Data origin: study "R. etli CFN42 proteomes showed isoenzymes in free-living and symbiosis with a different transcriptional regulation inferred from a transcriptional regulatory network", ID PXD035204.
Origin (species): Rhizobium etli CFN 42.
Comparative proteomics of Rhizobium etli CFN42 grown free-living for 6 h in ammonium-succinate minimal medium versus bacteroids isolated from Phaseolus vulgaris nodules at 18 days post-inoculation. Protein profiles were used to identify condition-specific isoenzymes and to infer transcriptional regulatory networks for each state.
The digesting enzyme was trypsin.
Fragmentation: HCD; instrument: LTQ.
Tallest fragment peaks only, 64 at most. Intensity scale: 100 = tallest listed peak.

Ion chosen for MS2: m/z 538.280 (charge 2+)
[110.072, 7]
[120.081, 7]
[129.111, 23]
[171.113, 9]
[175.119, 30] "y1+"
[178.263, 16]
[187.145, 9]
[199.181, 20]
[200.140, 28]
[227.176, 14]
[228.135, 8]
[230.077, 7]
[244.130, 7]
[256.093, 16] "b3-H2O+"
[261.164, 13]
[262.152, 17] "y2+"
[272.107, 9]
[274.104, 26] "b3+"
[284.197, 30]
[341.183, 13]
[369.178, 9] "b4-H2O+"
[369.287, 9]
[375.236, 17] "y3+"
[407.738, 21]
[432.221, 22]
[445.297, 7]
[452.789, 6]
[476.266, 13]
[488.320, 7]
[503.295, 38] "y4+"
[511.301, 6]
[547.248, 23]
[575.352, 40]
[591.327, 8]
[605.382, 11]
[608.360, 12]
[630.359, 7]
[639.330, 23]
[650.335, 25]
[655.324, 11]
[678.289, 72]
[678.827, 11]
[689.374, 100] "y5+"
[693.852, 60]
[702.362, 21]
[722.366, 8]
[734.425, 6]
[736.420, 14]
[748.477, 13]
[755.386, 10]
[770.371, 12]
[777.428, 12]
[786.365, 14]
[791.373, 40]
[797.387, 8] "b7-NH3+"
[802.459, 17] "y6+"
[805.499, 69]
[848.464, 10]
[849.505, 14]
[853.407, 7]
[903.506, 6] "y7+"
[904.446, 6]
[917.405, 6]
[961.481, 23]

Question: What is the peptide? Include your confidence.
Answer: GDTLWQISR - 0.99
Looks chimeric with: LGLIMDAGER (2+, m/z 537.78): b2+ 171.113, b3+ 284.197, y4+ 432.221, y5+ 547.248, y6+ 678.289, y7+ 791.373, y9+ 961.481